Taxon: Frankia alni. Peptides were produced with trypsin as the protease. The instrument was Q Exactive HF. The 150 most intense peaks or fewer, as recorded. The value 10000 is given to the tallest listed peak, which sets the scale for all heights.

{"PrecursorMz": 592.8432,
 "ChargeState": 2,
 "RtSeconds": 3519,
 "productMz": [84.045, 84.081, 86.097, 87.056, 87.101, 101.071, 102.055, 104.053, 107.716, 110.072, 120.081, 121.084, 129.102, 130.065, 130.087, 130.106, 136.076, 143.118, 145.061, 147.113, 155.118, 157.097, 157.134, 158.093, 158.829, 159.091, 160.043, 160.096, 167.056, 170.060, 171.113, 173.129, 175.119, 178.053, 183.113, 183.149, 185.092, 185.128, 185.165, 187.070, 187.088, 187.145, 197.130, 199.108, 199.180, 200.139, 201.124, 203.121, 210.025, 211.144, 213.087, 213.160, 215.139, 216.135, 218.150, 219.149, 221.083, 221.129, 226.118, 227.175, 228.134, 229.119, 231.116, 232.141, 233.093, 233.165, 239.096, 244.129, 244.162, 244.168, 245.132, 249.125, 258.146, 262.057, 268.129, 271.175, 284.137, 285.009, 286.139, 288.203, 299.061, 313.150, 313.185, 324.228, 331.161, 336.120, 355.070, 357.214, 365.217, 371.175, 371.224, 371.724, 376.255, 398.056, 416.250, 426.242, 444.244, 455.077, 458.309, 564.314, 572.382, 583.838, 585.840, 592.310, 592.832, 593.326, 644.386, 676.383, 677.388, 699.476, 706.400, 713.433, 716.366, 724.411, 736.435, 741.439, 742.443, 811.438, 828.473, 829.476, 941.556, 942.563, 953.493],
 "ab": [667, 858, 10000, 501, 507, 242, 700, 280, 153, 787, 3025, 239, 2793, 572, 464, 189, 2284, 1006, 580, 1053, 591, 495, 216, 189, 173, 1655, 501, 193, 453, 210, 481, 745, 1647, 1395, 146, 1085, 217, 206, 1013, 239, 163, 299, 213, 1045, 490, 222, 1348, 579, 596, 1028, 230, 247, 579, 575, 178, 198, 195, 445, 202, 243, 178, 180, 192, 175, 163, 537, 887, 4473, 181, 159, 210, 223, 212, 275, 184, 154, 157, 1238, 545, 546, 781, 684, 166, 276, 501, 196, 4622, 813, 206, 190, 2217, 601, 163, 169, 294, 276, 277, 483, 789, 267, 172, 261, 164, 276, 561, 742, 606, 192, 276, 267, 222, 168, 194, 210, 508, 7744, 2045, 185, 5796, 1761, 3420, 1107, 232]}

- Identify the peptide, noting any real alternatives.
  SGVLSPWGLLR - almost certain

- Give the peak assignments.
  {"86.097": "imm(L/I)", "87.101": "imm(L/I) isotope", "129.102": "internal GV-CO", "130.106": "internal GV-CO isotope", "143.118": "internal GL-CO", "145.061": "b_2", "157.097": "internal GV", "158.093": "y_1-NH3", "159.091": "imm(W)", "160.096": "imm(W) isotope", "171.113": "internal GL", "173.129": "internal LS-CO", "175.119": "y_1", "183.113": "internal LS-H2O", "185.092": "internal SP", "185.165": "internal VL-CO", "199.180": "internal LL-CO", "201.124": "internal LS", "213.160": "internal VL", "216.135": "a_3", "226.118": "b_3-H2O", "227.175": "internal LL", "244.129": "b_3", "245.132": "b_3 isotope", "271.175": "y_2-NH3", "288.203": "y_2", "357.214": "b_4", "371.224": "y_6++", "371.724": "y_6++ isotope", "416.250": "a_5", "444.244": "b_5", "458.309": "y_4", "583.838": "parent-H2O++", "644.386": "y_5", "724.411": "y_6-NH3", "741.439": "y_6", "742.443": "y_6 isotope", "811.438": "y_7-NH3", "828.473": "y_7", "829.476": "y_7 isotope", "941.556": "y_8", "942.563": "y_8 isotope"}

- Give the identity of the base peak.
  The peak at m/z 86.097 belongs to imm(L/I), i.e. the immonium ion of leucine or isoleucine.

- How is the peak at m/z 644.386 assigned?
  The annotation at m/z 644.386 is y_5, which stands for the last 5 residues (WGLLR), charge 1+.

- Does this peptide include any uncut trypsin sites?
  Missed sites: 0.

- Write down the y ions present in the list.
  y1, y2, y4, y5, y6, y7 and y8.